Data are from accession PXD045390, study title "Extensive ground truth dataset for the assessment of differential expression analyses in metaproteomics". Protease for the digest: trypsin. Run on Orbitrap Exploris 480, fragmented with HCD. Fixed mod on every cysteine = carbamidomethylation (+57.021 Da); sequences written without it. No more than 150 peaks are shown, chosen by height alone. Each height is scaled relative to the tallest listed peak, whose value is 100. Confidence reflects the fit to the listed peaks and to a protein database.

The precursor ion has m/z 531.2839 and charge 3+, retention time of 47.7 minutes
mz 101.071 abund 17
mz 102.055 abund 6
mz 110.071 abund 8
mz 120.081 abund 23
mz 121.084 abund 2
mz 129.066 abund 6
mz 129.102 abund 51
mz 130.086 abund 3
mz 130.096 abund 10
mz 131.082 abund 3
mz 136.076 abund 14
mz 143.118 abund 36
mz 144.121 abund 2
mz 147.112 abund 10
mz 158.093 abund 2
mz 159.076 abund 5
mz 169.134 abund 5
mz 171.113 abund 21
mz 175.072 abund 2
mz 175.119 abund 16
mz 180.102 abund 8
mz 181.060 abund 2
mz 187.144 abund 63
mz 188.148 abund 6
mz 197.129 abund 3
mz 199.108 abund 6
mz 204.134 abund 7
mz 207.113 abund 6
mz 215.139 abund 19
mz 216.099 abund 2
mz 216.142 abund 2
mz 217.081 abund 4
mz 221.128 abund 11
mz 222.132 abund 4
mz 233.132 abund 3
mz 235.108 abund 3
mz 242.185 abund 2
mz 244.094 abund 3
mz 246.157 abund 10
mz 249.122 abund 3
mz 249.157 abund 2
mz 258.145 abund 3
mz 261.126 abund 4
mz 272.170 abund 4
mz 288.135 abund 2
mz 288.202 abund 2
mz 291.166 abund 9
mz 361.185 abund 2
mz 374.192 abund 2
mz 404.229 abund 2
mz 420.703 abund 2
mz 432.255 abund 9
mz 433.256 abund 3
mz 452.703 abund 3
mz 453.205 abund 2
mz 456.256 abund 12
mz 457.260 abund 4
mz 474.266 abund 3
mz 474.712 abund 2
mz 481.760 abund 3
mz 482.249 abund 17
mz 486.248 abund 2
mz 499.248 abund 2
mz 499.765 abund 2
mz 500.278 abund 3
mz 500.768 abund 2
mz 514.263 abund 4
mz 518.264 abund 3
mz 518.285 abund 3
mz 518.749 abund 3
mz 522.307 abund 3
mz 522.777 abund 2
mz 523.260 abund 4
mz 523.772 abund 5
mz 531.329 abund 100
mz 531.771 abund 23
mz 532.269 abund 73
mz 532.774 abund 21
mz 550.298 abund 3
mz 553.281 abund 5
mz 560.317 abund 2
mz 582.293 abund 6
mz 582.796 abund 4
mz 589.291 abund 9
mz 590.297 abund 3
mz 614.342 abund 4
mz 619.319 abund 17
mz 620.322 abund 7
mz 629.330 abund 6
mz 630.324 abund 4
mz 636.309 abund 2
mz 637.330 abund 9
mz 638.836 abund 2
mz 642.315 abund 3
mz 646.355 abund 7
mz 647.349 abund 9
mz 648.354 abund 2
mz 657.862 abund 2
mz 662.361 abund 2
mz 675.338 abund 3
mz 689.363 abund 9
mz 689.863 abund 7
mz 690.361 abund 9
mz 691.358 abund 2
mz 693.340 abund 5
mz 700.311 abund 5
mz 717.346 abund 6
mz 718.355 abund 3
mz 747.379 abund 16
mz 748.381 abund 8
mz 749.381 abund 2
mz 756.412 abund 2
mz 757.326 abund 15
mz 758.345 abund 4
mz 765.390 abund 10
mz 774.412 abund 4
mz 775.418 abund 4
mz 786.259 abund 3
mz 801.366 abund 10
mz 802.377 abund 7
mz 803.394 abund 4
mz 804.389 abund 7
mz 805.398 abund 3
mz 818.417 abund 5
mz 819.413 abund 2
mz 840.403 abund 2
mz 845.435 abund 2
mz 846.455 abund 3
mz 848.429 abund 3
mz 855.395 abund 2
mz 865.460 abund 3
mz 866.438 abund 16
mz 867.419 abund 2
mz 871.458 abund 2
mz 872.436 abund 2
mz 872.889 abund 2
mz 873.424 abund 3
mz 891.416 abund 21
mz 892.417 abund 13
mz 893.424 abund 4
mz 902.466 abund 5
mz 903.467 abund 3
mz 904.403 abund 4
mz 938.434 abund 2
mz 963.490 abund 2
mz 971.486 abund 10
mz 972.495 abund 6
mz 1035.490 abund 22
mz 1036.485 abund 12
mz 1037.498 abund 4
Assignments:
  101.071 imm Q
  158.093 y1-NH3
  175.119 y1
  187.144 a2
  188.148 a2 13C
  197.129 b2-H2O
  215.139 b2
  216.142 b2 13C
  258.145 internal GTV
  432.255 y4
  433.256 y4 13C
  550.298 y11-CH4SO^2
  560.317 y5
  582.293 y11^2
  582.796 y11^2 13C
  629.330 y6-H2O
  630.324 y6-NH3
  638.836 y12^2
  647.349 y6
  648.354 y6 13C
  689.363 y13^2
  689.863 y13^2 13C
  690.361 y13^2 13C2
  938.434 y9
  971.486 y10-CH4SO
  972.495 y10-CH4SO 13C
  1035.490 y10
  1036.485 y10 13C
Proposed peptides:
1. TLTLKPSGM[Oxidation]SQGTVR: 0.75
2. something else: 0.25
Precursor neutral mass: 1590.830 Da